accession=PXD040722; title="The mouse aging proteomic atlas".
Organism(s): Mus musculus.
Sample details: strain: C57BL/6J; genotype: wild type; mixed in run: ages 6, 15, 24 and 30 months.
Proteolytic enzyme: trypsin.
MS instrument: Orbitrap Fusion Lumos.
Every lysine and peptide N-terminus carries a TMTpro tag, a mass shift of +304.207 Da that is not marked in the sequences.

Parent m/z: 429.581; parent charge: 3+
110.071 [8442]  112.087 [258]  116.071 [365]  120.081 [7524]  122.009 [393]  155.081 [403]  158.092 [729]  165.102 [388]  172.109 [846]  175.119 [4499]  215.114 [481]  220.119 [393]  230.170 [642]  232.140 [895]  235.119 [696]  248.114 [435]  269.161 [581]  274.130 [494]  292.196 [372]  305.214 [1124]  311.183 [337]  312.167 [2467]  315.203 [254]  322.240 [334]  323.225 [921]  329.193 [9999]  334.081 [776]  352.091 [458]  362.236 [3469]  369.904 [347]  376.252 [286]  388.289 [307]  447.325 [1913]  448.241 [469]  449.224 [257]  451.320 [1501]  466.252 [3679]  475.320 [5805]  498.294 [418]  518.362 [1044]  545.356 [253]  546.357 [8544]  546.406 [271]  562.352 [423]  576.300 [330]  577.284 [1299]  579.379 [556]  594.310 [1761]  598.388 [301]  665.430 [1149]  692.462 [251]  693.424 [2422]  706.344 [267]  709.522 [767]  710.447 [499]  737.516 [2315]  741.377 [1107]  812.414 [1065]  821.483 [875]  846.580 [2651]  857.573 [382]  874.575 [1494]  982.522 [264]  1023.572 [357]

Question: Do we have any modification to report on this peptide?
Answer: No modifications to list.

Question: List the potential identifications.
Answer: GLAFQHPGR, 99%

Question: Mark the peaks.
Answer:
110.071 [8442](immonium H)  112.087 [258](immonium R-NH3)  116.071 [365](unassigned)  120.081 [7524](immonium F)  122.009 [393](unassigned)  155.081 [403](PG internal)  158.092 [729](y1-NH3)  165.102 [388](y3^2)  172.109 [846](unassigned)  175.119 [4499](y1)  215.114 [481](y2-NH3)  220.119 [393](unassigned)  230.170 [642](unassigned)  232.140 [895](y2)  235.119 [696](HP internal)  248.114 [435](unassigned)  269.161 [581](unassigned)  274.130 [494](unassigned)  292.196 [372](unassigned)  305.214 [1124](intact tag)  311.183 [337](y3-H2O)  312.167 [2467](y3-NH3)  315.203 [254](unassigned)  322.240 [334](unassigned)  323.225 [921](unassigned)  329.193 [9999](y3)  334.081 [776](unassigned)  352.091 [458](unassigned)  362.236 [3469](b1)  369.904 [347](unassigned)  376.252 [286](unassigned)  388.289 [307](unassigned)  447.325 [1913](a2)  448.241 [469](y4-H2O)  449.224 [257](y4-NH3)  451.320 [1501](unassigned)  466.252 [3679](y4)  475.320 [5805](b2)  498.294 [418](unassigned)  518.362 [1044](a3)  545.356 [253](unassigned)  546.357 [8544](b3)  546.406 [271](unassigned)  562.352 [423](unassigned)  576.300 [330](unassigned)  577.284 [1299](y5-NH3)  579.379 [556](unassigned)  594.310 [1761](y5)  598.388 [301](unassigned)  665.430 [1149](a4)  692.462 [251](unassigned)  693.424 [2422](b4)  706.344 [267](unassigned)  709.522 [767](unassigned)  710.447 [499](unassigned)  737.516 [2315](unassigned)  741.377 [1107](y6)  812.414 [1065](y7)  821.483 [875](b5)  846.580 [2651](unassigned)  857.573 [382](unassigned)  874.575 [1494](unassigned)  982.522 [264](unassigned)  1023.572 [357](unassigned)

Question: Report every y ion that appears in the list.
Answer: y1, y2, y3, y4, y5, y6 and y7.